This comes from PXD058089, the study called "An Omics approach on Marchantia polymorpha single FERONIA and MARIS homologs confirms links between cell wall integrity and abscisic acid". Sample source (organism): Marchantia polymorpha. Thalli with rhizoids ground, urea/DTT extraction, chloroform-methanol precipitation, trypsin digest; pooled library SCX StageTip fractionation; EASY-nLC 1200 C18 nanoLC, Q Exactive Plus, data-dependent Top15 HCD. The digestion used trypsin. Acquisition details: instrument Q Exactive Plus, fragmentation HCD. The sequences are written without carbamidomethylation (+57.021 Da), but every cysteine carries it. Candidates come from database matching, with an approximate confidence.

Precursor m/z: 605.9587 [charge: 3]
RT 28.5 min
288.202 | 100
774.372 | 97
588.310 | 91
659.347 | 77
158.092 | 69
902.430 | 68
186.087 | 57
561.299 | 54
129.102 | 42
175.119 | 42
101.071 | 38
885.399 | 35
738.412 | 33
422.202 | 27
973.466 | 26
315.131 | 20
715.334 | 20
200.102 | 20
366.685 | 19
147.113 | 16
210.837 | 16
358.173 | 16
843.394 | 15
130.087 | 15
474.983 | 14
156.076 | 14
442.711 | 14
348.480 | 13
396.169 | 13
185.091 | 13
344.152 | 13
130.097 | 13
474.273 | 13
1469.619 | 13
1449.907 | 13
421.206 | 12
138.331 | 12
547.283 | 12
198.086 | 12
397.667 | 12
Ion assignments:
175.119  y1
288.202  y2
588.310  y5
659.347  y6
774.372  y7
902.430  y8
973.466  y9
186.087  b2
715.334  b7
358.173  b7²⁺
843.394  b8
422.202  b8²⁺
885.399  y8-NH3
442.711  y8-H2O²⁺
158.092  a2
200.102  int(QA)
315.131  int(AQD)
101.071  Imm-Q
Putative peptide: NADKATNQAQDAGQDLR
Estimated probability: 99%
PTMs: none
Formula: C71H118N26O30
Calculated mass: 1814.8507 Da
Bonds covered: 9 of 16
Protein match: Uncharacterized protein (MARPO_0935s0001, A0A2R6VYA5)
Protein positions: 165-181
Order not shown by the fragments: N1-A2, D3-N7, G13-D15